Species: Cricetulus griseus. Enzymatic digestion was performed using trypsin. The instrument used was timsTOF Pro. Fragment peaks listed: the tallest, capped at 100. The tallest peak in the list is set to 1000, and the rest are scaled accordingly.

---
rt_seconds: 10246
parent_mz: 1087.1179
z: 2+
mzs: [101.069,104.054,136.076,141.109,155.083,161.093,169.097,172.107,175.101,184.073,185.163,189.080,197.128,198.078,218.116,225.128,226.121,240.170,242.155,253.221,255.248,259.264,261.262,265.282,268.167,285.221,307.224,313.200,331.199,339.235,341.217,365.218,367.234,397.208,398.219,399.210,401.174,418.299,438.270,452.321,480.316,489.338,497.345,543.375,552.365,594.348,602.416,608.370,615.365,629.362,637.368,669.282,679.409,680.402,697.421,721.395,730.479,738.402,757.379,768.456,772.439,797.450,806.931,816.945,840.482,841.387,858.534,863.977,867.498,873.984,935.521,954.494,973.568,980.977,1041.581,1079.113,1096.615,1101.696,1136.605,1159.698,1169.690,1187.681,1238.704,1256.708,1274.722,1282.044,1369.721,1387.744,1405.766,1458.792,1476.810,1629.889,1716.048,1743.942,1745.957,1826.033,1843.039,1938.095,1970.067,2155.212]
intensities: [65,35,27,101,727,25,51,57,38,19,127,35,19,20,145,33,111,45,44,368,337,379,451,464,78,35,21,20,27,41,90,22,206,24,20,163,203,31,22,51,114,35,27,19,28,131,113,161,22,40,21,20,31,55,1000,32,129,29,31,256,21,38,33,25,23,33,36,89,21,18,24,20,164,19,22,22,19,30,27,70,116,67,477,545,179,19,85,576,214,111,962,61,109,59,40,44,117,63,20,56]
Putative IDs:
1. (tmtpro)-LALQQDLTSMAPGLVIQA (prob. 0.99)
Theoretical neutral mass: 2172.2149 Da
Explained intensity: 55%
Cleavages seen: 13 of 17
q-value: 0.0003
Species: Cricetulus griseus
Measured neutral mass: 2172.221 Da
Residues whose order the peaks leave open: L7-T8, P12-L14, Q17-A18
Fragment ions:
y7	697.421
b11	1476.810
internal PG	155.083
b10-H2O	1387.744
b9-H2O	1256.708
y8	768.456
b10	1405.766
internal PGLV	367.234
b9	1274.722
b6	973.568
y2	218.116
b4	730.479
b15	1843.039
b8-H2O	1169.690
internal PGLVI	480.316
b3	602.416
b11-H2O	1458.792
internal VIQ	341.217
internal PGL	268.167
a8	1159.698
b8	1187.681
b16-H2O	1938.095
b14	1743.942
y7-NH3	680.402
internal AP	169.097
b15-NH3	1826.033
b5	858.534
immonium M	104.054
b2	489.338
b1	418.299
y3	331.199